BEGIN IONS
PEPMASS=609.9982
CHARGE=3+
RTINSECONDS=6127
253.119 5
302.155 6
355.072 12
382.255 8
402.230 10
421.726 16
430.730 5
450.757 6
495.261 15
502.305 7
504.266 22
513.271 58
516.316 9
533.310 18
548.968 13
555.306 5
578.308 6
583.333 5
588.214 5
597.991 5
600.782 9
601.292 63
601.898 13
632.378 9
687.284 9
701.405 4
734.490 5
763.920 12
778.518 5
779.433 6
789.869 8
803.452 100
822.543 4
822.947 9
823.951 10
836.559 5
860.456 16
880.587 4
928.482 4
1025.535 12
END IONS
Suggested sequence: MGLPPPPIPPPPPLSSSF [60%]
Observed mass: 1826.973 Da
Peak assignments:
- 253.119: y(2)
- 302.155: b(3)
- 502.305: internal-PPPPI
- 803.452: b(8)
- 928.482: y(9)
- 1025.535: y(10)

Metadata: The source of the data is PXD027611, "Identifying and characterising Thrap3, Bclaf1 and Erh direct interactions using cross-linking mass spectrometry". The sample comes from Mus musculus. Experimental condition: strain: mouse embryonic stem cells; material: nuclear extract; treatment: DSSO cross-linking; extract: anti-ARID1A immunoprecipitation, high-pH reversed-phase fractionated. The proteins had been digested by trypsin. Recorded with CID fragmentation (instrument: Orbitrap Fusion Lumos).